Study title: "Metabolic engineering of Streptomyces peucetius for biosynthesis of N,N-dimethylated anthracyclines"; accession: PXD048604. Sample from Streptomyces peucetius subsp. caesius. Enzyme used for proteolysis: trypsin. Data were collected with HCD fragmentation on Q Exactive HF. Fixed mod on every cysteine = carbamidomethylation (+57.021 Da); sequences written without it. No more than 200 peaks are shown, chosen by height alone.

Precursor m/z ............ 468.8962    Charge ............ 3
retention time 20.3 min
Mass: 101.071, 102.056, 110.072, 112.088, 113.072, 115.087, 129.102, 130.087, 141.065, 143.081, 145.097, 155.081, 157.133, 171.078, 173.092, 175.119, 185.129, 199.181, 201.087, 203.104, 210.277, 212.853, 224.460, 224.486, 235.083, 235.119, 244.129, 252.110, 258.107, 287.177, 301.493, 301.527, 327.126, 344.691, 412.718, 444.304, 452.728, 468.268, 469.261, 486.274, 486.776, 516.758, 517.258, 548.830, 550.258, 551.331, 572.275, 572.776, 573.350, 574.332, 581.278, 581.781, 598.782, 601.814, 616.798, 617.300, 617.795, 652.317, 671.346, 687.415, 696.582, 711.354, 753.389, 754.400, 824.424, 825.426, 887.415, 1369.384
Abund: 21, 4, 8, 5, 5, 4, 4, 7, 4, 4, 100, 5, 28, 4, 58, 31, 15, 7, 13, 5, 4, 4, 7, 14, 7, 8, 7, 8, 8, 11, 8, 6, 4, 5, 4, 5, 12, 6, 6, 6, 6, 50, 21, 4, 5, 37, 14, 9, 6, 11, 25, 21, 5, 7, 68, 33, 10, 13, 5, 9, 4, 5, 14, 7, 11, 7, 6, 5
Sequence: TAAEGASEDELRR
Probability correct: 0.99
Also possible: none close
Explained intensity: 61%; Bond coverage: 9 of 12; Protein: Rne/Rng family ribonuclease (OGH68_11815, A0ABY6I5J3); Location: 829-841; Stretches of unproven order: G5-A6, S7-E8, L11-R12
Peak annotations: 175.119 [y1 +R], 444.304 [y3 +LR], 573.350 [y4 +E], 287.177 [y4^2], 344.691 [y5^2 +D], 452.728 [y7^2 +SE], 516.758 [y9^2 +GA], 581.278 [y10^2 +E], 616.798 [y11^2 +A], 652.317 [y12^2 +A], 173.092 [b2 +TA], 244.129 [b3 +A], 671.346 [y5-17], 887.415 [y7-17], 572.275 [y10-18^2], 155.081 [b2-18], 145.097 [a2], 115.087 [AA-28 internal], 143.081 [AA internal], 201.087 [AE internal], 258.107 [AEG internal], 102.056 [E immonium], 112.088 [R-17 immonium], 517.258 [y9^2 isotope], 572.776 [y10-18^2 isotope], 581.781 [y10^2 isotope], 617.300 [y11^2 isotope]